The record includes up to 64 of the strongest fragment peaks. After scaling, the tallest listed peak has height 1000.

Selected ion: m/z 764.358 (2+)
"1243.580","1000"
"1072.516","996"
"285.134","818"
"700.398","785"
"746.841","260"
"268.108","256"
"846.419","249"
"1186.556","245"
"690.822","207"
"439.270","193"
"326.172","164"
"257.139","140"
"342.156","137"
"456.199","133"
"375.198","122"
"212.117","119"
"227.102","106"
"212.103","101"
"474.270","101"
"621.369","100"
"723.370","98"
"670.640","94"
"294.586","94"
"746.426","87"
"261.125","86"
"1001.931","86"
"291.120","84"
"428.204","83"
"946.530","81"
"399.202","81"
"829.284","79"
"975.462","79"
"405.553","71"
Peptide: FHGNPESGWNQVR (prob. 99%)
Elemental formula: C67H94N22O20; Calculated monoisotopic mass: 1526.7015 Da; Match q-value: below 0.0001; Protein: Uncharacterized protein (CT1305, Q8KCV5); Location: 449-461; Taxon: Chlorobaculum tepidum; Precursor neutral mass: 1526.701 Da
Labelled peaks: 846.419 -> y7, 975.462 -> y8, 1072.516 -> y9, 1186.556 -> y10, 1243.580 -> y11, 690.822 -> y12²⁺, 285.134 -> b2, 342.156 -> b3, 456.199 -> b4, 257.139 -> a2, 428.204 -> a4, 212.103 -> NP internal, 227.102 -> PE internal

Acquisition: organism=Chlorobaculum tepidum TLS. Sample conditions: material: whole cell lysate; time: 40 hours post incubation. Digestion protease: trypsin. Fragmentation by HCD.